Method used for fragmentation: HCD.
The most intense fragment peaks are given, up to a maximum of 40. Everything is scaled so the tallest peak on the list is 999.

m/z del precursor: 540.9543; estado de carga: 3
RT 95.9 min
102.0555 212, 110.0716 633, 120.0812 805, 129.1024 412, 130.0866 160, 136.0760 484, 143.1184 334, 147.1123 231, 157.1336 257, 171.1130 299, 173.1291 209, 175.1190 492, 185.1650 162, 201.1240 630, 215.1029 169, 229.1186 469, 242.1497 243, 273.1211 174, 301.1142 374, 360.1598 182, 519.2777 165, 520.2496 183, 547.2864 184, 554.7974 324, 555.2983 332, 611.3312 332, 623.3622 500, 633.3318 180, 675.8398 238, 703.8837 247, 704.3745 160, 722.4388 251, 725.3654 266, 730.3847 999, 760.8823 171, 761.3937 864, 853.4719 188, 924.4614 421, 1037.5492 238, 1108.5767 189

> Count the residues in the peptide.
Peptide length = 18 residues.

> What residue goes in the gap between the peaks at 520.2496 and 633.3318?
The step is 113.0822; leucine or isoleucine (L/I) has residue mass 113.0841 and matches it.

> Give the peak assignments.
imm H at 110.0716; internal LG-CO at 143.1184; internal LG at 171.1130; y1 at 175.1190; b2 at 215.1029; internal GAI at 242.1497; internal N(deam)GGA at 301.1142; y11^2+ at 519.2777; y6 at 520.2496; y12^2+ at 554.7974; y12^2+ 13C at 555.2983; y7 at 633.3318; y16^2+ at 703.8837; y8 at 730.3847; y17^2+ at 761.3937; y10 at 924.4614; y11 at 1037.5492; y12 at 1108.5767

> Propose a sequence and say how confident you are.
VN(deam)GGAIALGHPLGGSGSR (very high)

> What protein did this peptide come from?
3-ketoacyl-CoA thiolase, mitochondrial (ACAA2, P42765), residues 343 to 360.

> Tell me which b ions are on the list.
b2.

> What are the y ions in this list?
y1, y6, y7, y8, y10, y11, y12, y16 and y17.